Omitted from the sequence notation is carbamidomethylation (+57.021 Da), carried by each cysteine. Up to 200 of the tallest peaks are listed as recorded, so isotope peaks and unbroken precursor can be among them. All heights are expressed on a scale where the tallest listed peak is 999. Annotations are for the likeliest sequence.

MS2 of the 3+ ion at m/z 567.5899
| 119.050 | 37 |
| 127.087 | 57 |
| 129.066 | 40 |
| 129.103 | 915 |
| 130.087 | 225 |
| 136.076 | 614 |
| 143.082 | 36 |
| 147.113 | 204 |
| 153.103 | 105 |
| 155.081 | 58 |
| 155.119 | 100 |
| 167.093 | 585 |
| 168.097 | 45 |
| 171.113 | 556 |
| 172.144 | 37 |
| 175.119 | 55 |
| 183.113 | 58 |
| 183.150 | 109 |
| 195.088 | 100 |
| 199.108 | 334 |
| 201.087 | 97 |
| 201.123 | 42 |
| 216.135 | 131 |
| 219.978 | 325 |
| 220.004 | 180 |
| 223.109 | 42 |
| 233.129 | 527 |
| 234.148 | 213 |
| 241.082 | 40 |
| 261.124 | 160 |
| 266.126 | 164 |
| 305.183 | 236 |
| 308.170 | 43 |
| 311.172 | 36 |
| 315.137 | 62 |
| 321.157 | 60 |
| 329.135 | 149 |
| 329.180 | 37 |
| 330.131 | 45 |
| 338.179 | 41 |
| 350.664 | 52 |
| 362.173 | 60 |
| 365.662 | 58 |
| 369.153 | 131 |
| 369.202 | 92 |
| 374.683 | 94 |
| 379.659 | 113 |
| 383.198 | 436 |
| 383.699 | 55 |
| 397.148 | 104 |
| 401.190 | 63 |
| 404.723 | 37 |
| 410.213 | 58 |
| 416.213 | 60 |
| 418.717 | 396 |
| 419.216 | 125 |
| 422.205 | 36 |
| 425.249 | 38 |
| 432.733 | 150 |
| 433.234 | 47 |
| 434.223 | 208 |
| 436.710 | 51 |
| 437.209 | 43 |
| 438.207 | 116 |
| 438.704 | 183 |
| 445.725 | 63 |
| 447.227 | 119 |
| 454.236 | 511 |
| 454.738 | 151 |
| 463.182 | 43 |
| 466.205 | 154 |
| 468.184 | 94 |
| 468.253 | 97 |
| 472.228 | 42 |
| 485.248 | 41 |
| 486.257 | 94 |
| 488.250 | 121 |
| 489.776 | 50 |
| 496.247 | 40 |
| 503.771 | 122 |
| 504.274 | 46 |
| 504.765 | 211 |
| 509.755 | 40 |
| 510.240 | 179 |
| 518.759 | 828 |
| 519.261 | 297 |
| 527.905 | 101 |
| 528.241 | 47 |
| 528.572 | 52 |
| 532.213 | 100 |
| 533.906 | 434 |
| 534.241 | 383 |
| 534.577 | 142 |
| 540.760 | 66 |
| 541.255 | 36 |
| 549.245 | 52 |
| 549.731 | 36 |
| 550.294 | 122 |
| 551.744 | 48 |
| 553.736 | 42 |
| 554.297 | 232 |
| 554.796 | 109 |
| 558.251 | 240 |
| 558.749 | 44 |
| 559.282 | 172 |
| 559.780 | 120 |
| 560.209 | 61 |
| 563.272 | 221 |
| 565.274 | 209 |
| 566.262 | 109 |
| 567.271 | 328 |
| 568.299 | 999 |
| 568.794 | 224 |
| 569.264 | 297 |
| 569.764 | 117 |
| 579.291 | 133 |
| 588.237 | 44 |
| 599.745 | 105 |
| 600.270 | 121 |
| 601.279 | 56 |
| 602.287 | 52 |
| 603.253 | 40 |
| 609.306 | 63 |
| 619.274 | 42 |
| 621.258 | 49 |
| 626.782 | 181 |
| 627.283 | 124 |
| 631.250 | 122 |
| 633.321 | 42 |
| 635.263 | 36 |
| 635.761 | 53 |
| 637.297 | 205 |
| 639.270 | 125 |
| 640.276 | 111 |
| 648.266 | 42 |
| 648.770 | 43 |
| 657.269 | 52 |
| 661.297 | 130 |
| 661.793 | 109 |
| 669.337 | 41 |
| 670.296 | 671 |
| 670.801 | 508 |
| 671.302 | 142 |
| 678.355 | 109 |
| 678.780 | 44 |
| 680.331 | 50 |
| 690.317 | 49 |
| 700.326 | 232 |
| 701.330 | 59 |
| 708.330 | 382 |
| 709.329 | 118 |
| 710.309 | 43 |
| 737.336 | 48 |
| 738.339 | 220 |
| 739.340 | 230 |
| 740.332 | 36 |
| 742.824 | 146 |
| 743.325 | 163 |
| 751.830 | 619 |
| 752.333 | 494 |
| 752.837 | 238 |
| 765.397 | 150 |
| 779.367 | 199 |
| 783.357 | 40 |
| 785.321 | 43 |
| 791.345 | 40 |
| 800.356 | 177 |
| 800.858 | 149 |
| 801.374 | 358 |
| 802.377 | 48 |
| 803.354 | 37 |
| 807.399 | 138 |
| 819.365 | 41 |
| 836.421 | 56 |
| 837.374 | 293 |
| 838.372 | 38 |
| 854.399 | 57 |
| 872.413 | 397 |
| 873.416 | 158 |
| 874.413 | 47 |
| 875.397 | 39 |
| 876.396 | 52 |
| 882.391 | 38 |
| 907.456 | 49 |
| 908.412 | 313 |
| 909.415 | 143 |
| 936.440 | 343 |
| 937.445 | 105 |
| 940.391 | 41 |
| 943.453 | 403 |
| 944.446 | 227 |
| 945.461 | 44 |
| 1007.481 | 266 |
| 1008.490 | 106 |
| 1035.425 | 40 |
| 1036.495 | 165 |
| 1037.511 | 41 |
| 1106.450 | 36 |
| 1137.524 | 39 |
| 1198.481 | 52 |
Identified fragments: 147.11 is y1 | 234.15 is y2 | 305.18 is y3 | 434.22 is y4 | 563.27 is y5 | 700.33 is y6 | 350.66 is y6++ | 801.37 is y7 | 401.19 is y7++ | 872.41 is y8 | 436.71 is y8++ | 943.45 is y9 | 472.23 is y9++ | 540.76 is y10++ | 1137.52 is y11 | 569.26 is y11++ | 626.78 is y12++ | 670.30 is y13++ | 751.83 is y14++ | 800.36 is y15++ | 533.91 is y15+++ | 199.11 is b2 | 362.17 is b3 | 621.26 is b6 | 379.66 is b7++ | 129.10 is y1-H2O | 130.09 is y1-NH3 | 216.14 is y2-H2O | 416.21 is y4-H2O | 783.36 is y7-H2O | 854.40 is y8-H2O | 661.30 is y13-H2O++ | 742.82 is y14-H2O++ | 743.33 is y14-NH3++ | 791.35 is y15-H2O++ | 171.11 is a2 | 266.13 is int(GHA) | 330.13 is int(EEA) | 397.15 is int(SDGH) | 463.18 is int(PYSD) | 136.08 is Imm-Y | 437.21 is y8++ isotope | 534.24 is y15+++ isotope | 534.58 is y15+++ 2nd isotope | 569.76 is y11++ isotope | 627.28 is y12++ isotope | 661.79 is y13-H2O++ isotope | 670.80 is y13++ isotope | 671.30 is y13++ 2nd isotope | 701.33 is y6 isotope | 752.33 is y14++ isotope | 752.84 is y14++ 2nd isotope | 800.86 is y15++ isotope | 802.38 is y7 isotope | 873.42 is y8 isotope | 874.41 is y8 2nd isotope
Possible identities:
1. TPYSDGHAATHEEASK, probability 99%
Modifications: none
Calculated mass: 1699.7438 Da
Explained intensity: 40%
Source protein: SD19278p (Tim23, Q8MRW1)
Position in protein: 8-23
Precursor neutral mass: 1699.748 Da

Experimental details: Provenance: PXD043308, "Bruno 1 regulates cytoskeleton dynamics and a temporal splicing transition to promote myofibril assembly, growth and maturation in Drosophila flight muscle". Biological source: Drosophila melanogaster. Enzyme: trypsin. Instrument and fragmentation method: Q Exactive HF, HCD.